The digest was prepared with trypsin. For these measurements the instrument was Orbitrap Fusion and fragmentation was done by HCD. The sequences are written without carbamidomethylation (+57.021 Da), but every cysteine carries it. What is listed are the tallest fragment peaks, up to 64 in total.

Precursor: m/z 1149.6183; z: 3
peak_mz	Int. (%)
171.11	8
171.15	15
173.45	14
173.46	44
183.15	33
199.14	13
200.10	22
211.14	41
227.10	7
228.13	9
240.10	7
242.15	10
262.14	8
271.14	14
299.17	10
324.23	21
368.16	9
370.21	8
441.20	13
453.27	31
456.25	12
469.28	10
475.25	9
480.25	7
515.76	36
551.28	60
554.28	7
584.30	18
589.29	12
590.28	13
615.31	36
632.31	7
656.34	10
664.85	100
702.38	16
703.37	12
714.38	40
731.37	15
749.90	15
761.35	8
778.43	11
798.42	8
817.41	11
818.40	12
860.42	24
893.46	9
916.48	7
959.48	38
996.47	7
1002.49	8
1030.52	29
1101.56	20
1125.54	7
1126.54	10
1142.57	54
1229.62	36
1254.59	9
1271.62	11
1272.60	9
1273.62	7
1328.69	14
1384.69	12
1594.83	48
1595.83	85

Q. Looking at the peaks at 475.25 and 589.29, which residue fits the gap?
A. A difference of 114.04 is observed; it matches asparagine (N), residue mass 114.04.

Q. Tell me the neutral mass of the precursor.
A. Applying (m/z − 1.00728) × 3 yields 3445.833 Da.

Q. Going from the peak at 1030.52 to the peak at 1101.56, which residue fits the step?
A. The residue matching the gap of 71.04 is alanine (A), residue mass 71.04.

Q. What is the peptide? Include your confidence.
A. VVEQQFEVAAQVVAAGLIPIIEPEVDINNVDK
Match confidence: 0.99

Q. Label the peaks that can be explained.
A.
- a2, 171.15
- b2, 199.14
- internal-AAG, 200.10
- internal-VAA, 242.15
- y2, 262.14
- internal-AAQ, 271.14
- internal-AQV, 299.17
- internal-LIP, 324.23
- internal-VAAQ, 370.21
- internal-PEVD, 441.20
- internal-PIIE, 453.27
- b4, 456.25
- y4, 475.25
- internal-PEVDI, 554.28
- b5, 584.30
- y5, 589.29
- y6, 702.38
- b6, 731.37
- y7, 817.41
- b7, 860.42
- y8, 916.48
- b8, 959.48
- b9, 1030.52
- b10, 1101.56
- y10-NH3, 1125.54
- y10, 1142.57
- b11, 1229.62
- y11-NH3, 1254.59
- y11, 1271.62
- b12, 1328.69
- y12, 1384.69
- y14, 1594.83
- y14 isotope, 1595.83